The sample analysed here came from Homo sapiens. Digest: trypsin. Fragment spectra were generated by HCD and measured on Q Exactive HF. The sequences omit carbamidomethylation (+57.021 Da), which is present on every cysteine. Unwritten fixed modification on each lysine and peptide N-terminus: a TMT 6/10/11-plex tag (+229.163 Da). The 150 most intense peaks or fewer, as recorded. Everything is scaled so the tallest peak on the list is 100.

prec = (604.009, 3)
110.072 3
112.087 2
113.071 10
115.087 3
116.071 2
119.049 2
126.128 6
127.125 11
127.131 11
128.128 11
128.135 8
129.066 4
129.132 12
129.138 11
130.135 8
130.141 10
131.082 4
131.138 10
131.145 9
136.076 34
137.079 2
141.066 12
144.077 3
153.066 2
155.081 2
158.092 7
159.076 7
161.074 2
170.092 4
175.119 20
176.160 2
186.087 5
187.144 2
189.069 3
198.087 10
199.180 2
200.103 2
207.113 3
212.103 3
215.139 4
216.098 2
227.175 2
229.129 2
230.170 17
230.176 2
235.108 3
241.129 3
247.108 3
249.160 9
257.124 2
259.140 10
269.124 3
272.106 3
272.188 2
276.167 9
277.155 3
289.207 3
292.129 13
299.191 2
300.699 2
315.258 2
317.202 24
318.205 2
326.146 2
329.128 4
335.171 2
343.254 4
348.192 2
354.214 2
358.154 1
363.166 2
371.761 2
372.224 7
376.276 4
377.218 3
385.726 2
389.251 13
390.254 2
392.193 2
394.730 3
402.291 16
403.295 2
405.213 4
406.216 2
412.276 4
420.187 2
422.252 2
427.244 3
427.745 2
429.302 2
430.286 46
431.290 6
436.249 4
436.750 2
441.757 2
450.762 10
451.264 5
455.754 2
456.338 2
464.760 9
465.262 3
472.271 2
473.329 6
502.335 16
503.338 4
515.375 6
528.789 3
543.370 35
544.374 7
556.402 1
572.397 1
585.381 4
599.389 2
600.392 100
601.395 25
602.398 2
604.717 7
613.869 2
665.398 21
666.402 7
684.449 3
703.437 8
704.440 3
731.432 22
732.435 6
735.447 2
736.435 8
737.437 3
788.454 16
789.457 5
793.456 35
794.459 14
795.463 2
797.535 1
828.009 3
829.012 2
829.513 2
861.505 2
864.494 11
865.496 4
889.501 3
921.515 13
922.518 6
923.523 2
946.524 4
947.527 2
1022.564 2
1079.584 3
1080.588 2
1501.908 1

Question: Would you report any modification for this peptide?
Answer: No, none to report.

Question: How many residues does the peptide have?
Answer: 16 amino acid residues.

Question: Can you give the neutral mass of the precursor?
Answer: 1809.005 Da. Working: subtract the proton mass 1.00728 from the m/z, then multiply by 3.

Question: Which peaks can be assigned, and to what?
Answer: y1 (175.12); y2 (276.17); y3 (389.25); y4 (502.34); y5 (665.40); y6 (736.44); y7 (793.46); y8 (864.49); y9 (921.52); y10 (1022.56); y11 (1079.58); b1 (317.20); b2 (430.29); b3 (543.37); b4 (600.39); b5 (731.43); b6 (788.45); b7 (889.50); b8 (946.52); y1-NH3 (158.09); y2-NH3 (259.14); y3-NH3 (372.22); b2-H2O (412.28); a1 (289.21); a2 (402.29); a3 (515.38); a4 (572.40); a5 (703.44); a7 (861.51); int GA (129.07); int GT-CO (131.08); int GT-H2O (141.07); int GT (159.08); int GM-CO (161.07); int GAG (186.09); int LT-CO (187.14); int GM (189.07); int GTG-H2O (198.09); int II-CO (199.18); int AGA (200.10); int AY-CO (207.11); int LT (215.14); int GTG (216.10); int II (227.18); int AY (235.11); int YI-CO (249.16); int GAGA (257.12); int YI (277.16); int GAY (292.13); int AYI (348.19); int AGAY (363.17); int GAYI (405.21); imm. R-NH3 (112.09); imm. Y (136.08); tag ion (230.17); reporter (126.13); reporter (127.13); reporter (127.13); reporter (128.13); reporter (128.14); reporter (129.13); reporter (129.14); reporter (130.14); reporter (130.14); reporter (131.14); reporter (131.15); imm. Y+i (137.08); b1+i (318.21); y3+i (390.25); a2+i (403.30); int GAYI+i (406.22); b2+i (431.29); y4+i (503.34); b3+i (544.37); b4+i (601.40); b4+2i (602.40); y5+i (666.40); a5+i (704.44); b5+i (732.44); y6+i (737.44); b6+i (789.46); y7+i (794.46); y7+2i (795.46); y8+i (865.50); y9+i (922.52); y9+2i (923.52); b8+i (947.53); y11+i (1080.59)

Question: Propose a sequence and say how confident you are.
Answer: SIIGMGTGAGAYILTR, probability 99%

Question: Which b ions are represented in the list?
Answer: b1, b2, b3, b4, b5, b6, b7 and b8.

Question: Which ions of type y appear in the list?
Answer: y1, y2, y3, y4, y5, y6, y7, y8, y9, y10 and y11.

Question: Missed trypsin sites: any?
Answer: No missed cleavages.